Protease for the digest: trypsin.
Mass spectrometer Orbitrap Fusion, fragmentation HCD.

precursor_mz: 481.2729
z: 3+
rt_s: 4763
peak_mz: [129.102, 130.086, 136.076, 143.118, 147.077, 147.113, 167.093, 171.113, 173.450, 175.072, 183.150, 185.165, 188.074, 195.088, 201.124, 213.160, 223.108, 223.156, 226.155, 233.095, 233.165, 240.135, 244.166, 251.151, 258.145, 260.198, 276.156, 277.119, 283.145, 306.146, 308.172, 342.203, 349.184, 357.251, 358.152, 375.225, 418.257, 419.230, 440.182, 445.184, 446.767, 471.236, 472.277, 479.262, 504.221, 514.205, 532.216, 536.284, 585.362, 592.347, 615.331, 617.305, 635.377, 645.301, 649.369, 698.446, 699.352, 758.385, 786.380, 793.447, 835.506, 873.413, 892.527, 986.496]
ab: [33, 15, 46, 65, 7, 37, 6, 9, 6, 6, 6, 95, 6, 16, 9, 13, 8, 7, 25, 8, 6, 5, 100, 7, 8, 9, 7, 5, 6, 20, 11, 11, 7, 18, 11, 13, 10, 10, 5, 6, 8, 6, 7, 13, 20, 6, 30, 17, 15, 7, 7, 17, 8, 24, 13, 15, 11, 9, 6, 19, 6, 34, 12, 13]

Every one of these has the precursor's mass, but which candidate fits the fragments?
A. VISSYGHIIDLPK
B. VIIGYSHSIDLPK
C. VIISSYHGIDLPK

Choice A (VISSYGHIIDLPK).

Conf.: 0.99
What each peak is:
y1-H2O 129.102
y1-NH3 130.086
Y immonium 136.076
y1 147.113
a2 185.165
b2 213.160
y2-H2O 226.155
y2 244.166
int. GHI 308.172
int. IID 342.203
y3 357.251
int. YGH 358.152
y7++ 418.257
int. SYGH 445.184
y8++ 446.767
int. YGHI 471.236
y4 472.277
int. HIID 479.262
y5 585.362
y11++ 615.331
y6 698.446
y7 835.506
y8 892.527